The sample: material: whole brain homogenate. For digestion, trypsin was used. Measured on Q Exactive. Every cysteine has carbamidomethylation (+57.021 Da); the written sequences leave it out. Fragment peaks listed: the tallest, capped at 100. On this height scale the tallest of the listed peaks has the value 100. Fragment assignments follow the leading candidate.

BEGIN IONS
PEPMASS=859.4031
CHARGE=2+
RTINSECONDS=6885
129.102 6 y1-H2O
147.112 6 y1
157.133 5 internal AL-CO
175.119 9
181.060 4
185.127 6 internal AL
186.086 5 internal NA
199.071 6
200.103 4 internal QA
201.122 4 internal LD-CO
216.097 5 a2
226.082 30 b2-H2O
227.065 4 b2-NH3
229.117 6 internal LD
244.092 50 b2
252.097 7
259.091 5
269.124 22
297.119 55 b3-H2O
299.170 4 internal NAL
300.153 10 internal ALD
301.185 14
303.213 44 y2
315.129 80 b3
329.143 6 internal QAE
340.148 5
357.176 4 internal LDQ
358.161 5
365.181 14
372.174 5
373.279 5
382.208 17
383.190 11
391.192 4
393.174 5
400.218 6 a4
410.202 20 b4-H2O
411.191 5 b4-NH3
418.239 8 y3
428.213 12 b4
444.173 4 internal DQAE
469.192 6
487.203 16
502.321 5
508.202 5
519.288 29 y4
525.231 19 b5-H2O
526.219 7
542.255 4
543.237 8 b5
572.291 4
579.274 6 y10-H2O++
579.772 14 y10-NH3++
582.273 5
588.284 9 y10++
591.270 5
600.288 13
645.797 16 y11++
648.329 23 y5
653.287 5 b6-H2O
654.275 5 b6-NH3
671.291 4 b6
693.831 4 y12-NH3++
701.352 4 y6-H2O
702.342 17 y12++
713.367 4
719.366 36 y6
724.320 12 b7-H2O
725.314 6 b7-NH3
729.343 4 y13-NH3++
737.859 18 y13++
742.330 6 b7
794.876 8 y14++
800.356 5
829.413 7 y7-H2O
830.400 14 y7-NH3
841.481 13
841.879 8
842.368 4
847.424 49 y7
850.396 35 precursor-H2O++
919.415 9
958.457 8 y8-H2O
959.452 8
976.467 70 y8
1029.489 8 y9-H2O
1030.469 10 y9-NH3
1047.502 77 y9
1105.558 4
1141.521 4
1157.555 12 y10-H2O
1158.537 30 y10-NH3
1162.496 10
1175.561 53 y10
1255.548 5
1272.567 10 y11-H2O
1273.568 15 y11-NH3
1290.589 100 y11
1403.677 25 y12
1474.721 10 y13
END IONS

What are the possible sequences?
ENALDQAEQAETDRK
Posterior probability: 99%
Next best: none

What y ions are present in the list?
y1, y2, y3, y4, y5, y6, y7, y8, y9, y10, y11, y12, y13 and y14.

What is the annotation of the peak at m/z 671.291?
What appears at m/z 671.291 is b6, namely the first 6 residues (ENALDQ), charge 1+.

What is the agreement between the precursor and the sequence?
Since the calculated m/z is 859.4030, the error works out to +0.1 ppm.

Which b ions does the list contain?
b2, b3, b4, b5, b6 and b7.